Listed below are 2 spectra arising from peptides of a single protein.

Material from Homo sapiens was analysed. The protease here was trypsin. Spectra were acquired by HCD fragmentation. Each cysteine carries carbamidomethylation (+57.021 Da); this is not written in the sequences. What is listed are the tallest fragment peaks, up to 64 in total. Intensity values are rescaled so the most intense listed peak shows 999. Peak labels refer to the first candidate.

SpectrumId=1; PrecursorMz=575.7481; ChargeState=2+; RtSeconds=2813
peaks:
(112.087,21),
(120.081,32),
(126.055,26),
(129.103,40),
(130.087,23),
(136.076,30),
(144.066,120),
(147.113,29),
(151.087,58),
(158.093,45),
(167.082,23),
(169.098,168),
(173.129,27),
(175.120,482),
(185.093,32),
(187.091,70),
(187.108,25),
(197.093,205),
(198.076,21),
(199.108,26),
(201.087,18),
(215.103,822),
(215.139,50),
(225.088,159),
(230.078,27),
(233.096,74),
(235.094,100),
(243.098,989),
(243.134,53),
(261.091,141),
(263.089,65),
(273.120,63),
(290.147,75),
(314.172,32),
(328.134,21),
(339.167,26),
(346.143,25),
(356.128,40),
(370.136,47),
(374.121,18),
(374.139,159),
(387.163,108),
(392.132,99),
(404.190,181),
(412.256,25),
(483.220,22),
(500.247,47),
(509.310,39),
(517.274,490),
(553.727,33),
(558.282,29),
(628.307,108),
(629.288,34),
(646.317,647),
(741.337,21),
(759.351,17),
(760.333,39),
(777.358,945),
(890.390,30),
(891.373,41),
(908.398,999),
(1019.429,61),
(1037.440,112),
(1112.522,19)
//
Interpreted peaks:
* 175.120 = y1
* 290.147 = y2
* 404.190 = y3
* 517.274 = y4
* 646.317 = y5
* 777.358 = y6
* 908.398 = y7
* 1037.440 = y8
* 243.098 = b2
* 374.139 = b3
* 158.093 = y1-NH3
* 273.120 = y2-NH3
* 387.163 = y3-NH3
* 500.247 = y4-NH3
* 628.307 = y5-H2O
* 629.288 = y5-NH3
* 759.351 = y6-H2O
* 760.333 = y6-NH3
* 890.390 = y7-H2O
* 891.373 = y7-NH3
* 1019.429 = y8-H2O
* 225.088 = b2-H2O
* 356.128 = b3-H2O
* 215.103 = a2
* 346.143 = a3
* 215.139 = int. EL-CO
* 230.078 = int. ND
* 233.096 = int. EM-CO
* 235.094 = int. MM-CO
* 243.134 = int. EL
* 261.091 = int. EM
* 263.089 = int. MM
* 374.121 = int. EMM-H2O
* 392.132 = int. EMM
* 112.087 = immonium R-NH3
Sequence: [Acetyl]-AEMMELNDR (very high)

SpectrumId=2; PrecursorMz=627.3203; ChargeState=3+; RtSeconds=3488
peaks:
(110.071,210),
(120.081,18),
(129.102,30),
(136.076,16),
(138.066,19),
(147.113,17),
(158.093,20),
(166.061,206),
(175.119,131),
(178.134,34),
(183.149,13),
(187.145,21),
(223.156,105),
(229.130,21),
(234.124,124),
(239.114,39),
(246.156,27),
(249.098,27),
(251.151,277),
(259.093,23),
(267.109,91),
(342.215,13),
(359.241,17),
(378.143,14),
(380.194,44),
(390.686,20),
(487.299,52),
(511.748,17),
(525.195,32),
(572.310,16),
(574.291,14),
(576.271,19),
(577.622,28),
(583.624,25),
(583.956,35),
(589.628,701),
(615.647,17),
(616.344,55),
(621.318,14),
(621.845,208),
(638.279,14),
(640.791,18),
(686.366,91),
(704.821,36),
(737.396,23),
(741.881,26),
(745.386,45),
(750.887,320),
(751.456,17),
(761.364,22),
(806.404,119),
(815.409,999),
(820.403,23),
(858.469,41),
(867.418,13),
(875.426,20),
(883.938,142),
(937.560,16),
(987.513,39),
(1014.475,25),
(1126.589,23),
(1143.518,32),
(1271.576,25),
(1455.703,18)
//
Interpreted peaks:
* 175.119 = y1
* 246.156 = y2
* 359.241 = y3
* 487.299 = y4
* 616.344 = y5
* 745.386 = y6
* 858.469 = y7
* 987.513 = y8
* 572.310 = y9^2
* 621.845 = y10^2
* 686.366 = y11^2
* 750.887 = y12^2
* 815.409 = y13^2
* 883.938 = y14^2
* 589.628 = y14^3
* 251.151 = b2
* 380.194 = b3
* 638.279 = b5
* 511.748 = b8^2
* 761.364 = b12^2
* 158.093 = y1-NH3
* 229.130 = y2-NH3
* 342.215 = y3-NH3
* 1126.589 = y9-NH3
* 741.881 = y12-H2O^2
* 806.404 = y13-H2O^2
* 223.156 = a2
* 621.318 = prec-H2O^3
* 239.114 = int. HE-CO
* 249.098 = int. HE-H2O
* 259.093 = int. EE
* 267.109 = int. HE
* 525.195 = int. HEEE
* 110.071 = immonium H
Sequence: IHEEEVRELQ[Deamidated]EQLAR (very high)

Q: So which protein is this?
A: Glial fibrillary acidic protein (GFAP, P14136).

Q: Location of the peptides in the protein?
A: AEMMELNDR (71-79), IHEEEVRELQEQLAR (203-217).

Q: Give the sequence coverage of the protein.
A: They cover 6% of the protein, 24 of its 432 residues.